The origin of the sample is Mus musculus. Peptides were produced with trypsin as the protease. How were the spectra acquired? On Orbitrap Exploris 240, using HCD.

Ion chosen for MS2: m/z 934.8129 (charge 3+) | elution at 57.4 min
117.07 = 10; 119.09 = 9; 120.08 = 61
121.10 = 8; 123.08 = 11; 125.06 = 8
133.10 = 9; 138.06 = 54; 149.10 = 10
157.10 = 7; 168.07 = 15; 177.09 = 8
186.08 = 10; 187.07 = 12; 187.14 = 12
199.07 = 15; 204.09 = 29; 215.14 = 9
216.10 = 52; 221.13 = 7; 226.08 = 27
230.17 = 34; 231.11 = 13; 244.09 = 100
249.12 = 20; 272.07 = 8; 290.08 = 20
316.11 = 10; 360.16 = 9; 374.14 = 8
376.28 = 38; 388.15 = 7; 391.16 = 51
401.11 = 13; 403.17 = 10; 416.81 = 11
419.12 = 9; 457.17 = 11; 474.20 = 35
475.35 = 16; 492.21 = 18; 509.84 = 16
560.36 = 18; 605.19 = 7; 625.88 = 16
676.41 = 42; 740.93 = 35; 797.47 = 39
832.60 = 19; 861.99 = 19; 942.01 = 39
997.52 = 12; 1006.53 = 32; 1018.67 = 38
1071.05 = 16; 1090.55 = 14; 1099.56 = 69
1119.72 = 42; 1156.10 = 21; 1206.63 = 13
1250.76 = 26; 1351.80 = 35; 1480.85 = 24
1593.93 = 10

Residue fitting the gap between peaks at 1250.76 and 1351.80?
The residue mass of threonine (T) is 101.05, which matches the gap of 101.04.

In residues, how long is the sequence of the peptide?
The peptide is 20 residues long.

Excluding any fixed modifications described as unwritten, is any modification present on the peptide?
Yes - carbamidomethylation on C9, a TMT 6/10/11-plex tag on K18 and a TMT 6/10/11-plex tag on K20.

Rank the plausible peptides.
NEFTLGEEC(+57.02)ELETMTGEK(+229.16)VK(+229.16) (very high)

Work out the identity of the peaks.
120.08 = immonium F | 187.07 = internal-GE | 187.14 = internal-TL-CO | 215.14 = internal-TL | 216.10 = a2+ | 221.13 = internal-FT-CO | 226.08 = b2-H2O+ | 230.17 = intact tag | 231.11 = internal-FT-H2O | 244.09 = b2+ | 249.12 = internal-FT | 272.07 = internal-EC(+57.02)-H2O | 290.08 = internal-EC(+57.02) | 316.11 = internal-GEE | 374.14 = b3-NH3+ | 376.28 = y1+ | 391.16 = b3+ | 401.11 = internal-EEC(+57.02)-H2O | 403.17 = internal-C(+57.02)EL | 416.81 = y3++ | 419.12 = internal-EEC(+57.02) | 474.20 = b4-H2O+ | 475.35 = y2+ | 492.21 = b4+ | 509.84 = y5++ | 560.36 = y6++ | 625.88 = y7++ | 676.41 = y8++ | 740.93 = y9++ | 797.47 = y10++ | 832.60 = y3+ | 861.99 = y11++ | 942.01 = y12++ | 997.52 = y13-H2O++ | 1006.53 = y13++ | 1018.67 = y5+ | 1071.05 = y14++ | 1090.55 = y15-H2O++ | 1099.56 = y15++ | 1119.72 = y6+ | 1156.10 = y16++ | 1206.63 = y17++ | 1250.76 = y7+ | 1351.80 = y8+ | 1480.85 = y9+ | 1593.93 = y10+

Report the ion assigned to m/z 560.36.
For m/z 560.36, the assignment is y6++: the last 6 residues (TGEKVK), charge 2+.